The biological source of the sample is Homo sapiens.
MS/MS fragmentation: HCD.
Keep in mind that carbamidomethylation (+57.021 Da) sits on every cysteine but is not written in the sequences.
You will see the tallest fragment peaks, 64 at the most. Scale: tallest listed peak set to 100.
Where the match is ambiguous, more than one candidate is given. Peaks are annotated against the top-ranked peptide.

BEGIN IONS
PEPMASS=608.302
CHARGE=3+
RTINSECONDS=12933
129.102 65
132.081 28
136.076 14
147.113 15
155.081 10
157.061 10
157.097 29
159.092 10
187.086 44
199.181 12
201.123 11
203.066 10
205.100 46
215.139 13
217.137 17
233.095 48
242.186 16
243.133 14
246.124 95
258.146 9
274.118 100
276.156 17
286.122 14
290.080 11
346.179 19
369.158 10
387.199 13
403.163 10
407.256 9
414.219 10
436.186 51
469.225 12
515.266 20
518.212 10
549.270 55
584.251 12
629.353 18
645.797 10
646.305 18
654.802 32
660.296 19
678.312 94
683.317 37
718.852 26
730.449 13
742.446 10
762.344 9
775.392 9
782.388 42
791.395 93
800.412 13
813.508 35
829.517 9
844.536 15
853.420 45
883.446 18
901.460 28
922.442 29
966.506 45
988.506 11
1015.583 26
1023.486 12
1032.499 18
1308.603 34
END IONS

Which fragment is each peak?
| m/z | ion |
|---|---|
| 147.11 | y1 +K |
| 276.16 | y2 +E |
| 436.19 | y3 +C |
| 549.27 | y4 +I |
| 678.31 | y5 +E |
| 791.40 | y6 +I |
| 922.44 | y7 +M |
| 1023.49 | y8 +T |
| 1308.60 | y11 +PGM |
| 654.80 | y11 2+ |
| 718.85 | y12 2+ +K |
| 775.39 | y13 2+ +I |
| 274.12 | b2 +SW |
| 387.20 | b3 +I |
| 800.41 | b7 |
| 901.46 | b8 +T |
| 1032.50 | b9 +M |
| 129.10 | y1-H2O |
| 258.15 | y2-H2O |
| 660.30 | y5-H2O |
| 645.80 | y11-H2O 2+ |
| 883.45 | b8-H2O |
| 246.12 | a2 |
| 155.08 | internal PG |
| 205.10 | internal MT-CO |
| 215.14 | internal IE-CO |
| 233.10 | internal MT |
| 242.19 | internal IK |
| 243.13 | internal IE |
| 286.12 | internal PGM |
| 290.08 | internal CE |
| 346.18 | internal TMI |
| 403.16 | internal EIC |
| 414.22 | internal KPGM |
| 518.21 | internal PGMTM |
| 159.09 | imm. W |

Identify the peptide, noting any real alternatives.
1. SWIKPGMTMIEICEK (prob. 0.99)

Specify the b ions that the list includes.
b2, b3, b7, b8 and b9.

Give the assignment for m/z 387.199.
That peak, m/z 387.199, is b3: the first 3 residues (SWI), charge 1+.